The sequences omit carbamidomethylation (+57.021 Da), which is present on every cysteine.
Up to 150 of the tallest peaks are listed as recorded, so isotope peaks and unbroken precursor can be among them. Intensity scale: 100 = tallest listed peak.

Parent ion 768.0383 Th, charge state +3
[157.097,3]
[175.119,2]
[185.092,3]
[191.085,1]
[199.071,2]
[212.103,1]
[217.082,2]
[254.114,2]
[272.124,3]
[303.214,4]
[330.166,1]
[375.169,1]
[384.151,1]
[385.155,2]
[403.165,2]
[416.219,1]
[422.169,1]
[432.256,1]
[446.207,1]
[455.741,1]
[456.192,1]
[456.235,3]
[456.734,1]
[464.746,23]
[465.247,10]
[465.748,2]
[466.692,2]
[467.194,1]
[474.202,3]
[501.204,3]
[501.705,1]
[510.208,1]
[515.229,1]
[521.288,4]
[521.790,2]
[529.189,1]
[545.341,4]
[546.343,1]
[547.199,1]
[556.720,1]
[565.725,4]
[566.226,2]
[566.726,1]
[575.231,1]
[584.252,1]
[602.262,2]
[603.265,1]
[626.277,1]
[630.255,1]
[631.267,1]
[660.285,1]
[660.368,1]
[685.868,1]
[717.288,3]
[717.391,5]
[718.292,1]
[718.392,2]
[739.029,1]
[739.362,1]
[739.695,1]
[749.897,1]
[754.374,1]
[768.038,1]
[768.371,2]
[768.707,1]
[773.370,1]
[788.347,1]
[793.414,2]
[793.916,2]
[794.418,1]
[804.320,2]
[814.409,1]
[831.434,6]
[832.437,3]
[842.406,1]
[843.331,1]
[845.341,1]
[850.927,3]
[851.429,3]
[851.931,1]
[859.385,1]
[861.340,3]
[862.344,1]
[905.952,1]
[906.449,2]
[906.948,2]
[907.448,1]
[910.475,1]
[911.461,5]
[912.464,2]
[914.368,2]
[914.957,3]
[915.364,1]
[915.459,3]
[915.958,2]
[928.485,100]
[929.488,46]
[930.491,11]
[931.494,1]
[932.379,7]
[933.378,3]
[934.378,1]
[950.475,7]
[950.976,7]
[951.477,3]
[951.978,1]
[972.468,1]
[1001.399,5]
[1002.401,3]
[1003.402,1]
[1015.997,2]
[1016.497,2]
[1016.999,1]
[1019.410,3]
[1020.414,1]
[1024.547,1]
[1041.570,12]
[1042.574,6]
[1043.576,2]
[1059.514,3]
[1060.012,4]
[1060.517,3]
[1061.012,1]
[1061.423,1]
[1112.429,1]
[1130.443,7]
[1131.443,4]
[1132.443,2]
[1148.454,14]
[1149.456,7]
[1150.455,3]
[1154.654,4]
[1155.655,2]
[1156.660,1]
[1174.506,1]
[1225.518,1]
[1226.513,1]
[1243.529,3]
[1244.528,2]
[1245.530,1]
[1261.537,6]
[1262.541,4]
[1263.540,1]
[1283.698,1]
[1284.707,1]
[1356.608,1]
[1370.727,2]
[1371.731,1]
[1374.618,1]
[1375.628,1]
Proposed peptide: SPSMAQDSGASELLPNGDLEKR
Assignment confidence: highly likely
PTMs: none; Elemental formula: C94H156N28O37S; Precursor error: +1.0 ppm; Explained intensity: 94%; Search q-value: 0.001; From protein: DNA (cytosine-5)-methyltransferase 3A (DNMT3A, Q9Y6K1); Residues: 75-96; Precursor neutral mass: 2301.093 Da; Residues the ladder does not order: none
Fragment matches: 157.10: a2 | 175.12: y1 | 185.09: b2 | 199.07: SE-H2O internal | 212.10: PN internal | 217.08: SE internal | 254.11: b3-H2O | 272.12: b3 | 303.21: y2 | 330.17: SEL internal | 375.17: a4 | 384.15: PNGD internal | 385.16: b4-H2O | 403.17: b4 | 416.22: y7++ | 432.26: y3 | 446.21: a5 | 455.74: y8-H2O++ | 456.19: b5-H2O | 456.24: y8-NH3++ | 456.73: y8-NH3++ isotope | 464.75: y8++ | 465.25: y8++ isotope | 465.75: y8++ 2nd isotope | 474.20: b5 | 515.23: PSMAQ internal | 521.29: y9++ | 521.79: y9++ isotope | 545.34: y4 | 546.34: y4 isotope | 584.25: b6-H2O | 602.26: b6 | 603.27: b6 isotope | 626.28: PNGDLE internal | 630.26: PSMAQD internal | 660.37: y5 | 685.87: y12++ | 717.29: b7 | 717.39: y6 | 718.29: b7 isotope | 718.39: y6 isotope | 739.03: y21+++ | 739.36: y21+++ isotope | 739.70: y21+++ 2nd isotope | 749.90: y14++ | 768.04: p+++ | 768.37: p+++ isotope | 768.71: p+++ 2nd isotope | 793.41: y15++ | 793.92: y15++ isotope | 794.42: y15++ 2nd isotope | 804.32: b8 | 814.41: y7-NH3 | 831.43: y7 | 832.44: y7 isotope | 842.41: y16-NH3++ | 843.33: b9-H2O | 850.93: y16++ | 851.43: y16++ isotope | 851.93: y16++ 2nd isotope | 861.34: b9 | 862.34: b9 isotope | 905.95: y17-H2O++ | 906.45: y17-NH3++ | 906.95: y17-NH3++ isotope | 907.45: y17-NH3++ 2nd isotope | 910.48: y8-H2O | 911.46: y8-NH3 | 912.46: y8-NH3 isotope | 914.37: b10-H2O | 914.96: y17++ | 915.36: b10-H2O isotope | 915.46: y17++ isotope | 915.96: y17++ 2nd isotope | 928.49: y8 | 929.49: y8 isotope | 930.49: y8 2nd isotope | 931.49: y8 3rd isotope | 932.38: b10 | 933.38: b10 isotope | 934.38: b10 2nd isotope | 950.48: y18++ | 950.98: y18++ isotope | 951.48: y18++ 2nd isotope | 951.98: y18++ 3rd isotope | 1001.40: b11-H2O | 1002.40: b11-H2O isotope | 1003.40: b11-H2O 2nd isotope | 1016.00: y19++ | 1016.50: y19++ isotope | 1017.00: y19++ 2nd isotope | 1019.41: b11 | 1020.41: b11 isotope | 1024.55: y9-NH3 | 1041.57: y9 | 1042.57: y9 isotope | 1043.58: y9 2nd isotope | 1059.51: y20++ | 1060.01: y20++ isotope | 1060.52: y20++ 2nd isotope | 1061.01: y20++ 3rd isotope | 1130.44: b12-H2O | 1131.44: b12-H2O isotope | 1132.44: b12-H2O 2nd isotope | 1148.45: b12 | 1149.46: b12 isotope | 1150.46: b12 2nd isotope | 1154.65: y10 | 1155.66: y10 isotope | 1156.66: y10 2nd isotope | 1243.53: b13-H2O | 1244.53: b13-H2O isotope | 1245.53: b13-H2O 2nd isotope | 1261.54: b13 | 1262.54: b13 isotope | 1263.54: b13 2nd isotope | 1283.70: y11 | 1284.71: y11 isotope | 1356.61: b14-H2O | 1370.73: y12 | 1371.73: y12 isotope | 1374.62: b14 | 1375.63: b14 isotope

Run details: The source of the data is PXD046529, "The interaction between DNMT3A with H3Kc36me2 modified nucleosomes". The sample derives from Homo sapiens. Conditions of this sample: material: recombinant DNMT3A1 (1-427) in complex with H3Kc36me2 nucleosomes; treatment: EDC/sulfo-NHS cross-linking; extract: gel bands above DNMT3A1 1-427, tryptic digest. Protease: trypsin. MS used: Orbitrap Fusion Lumos.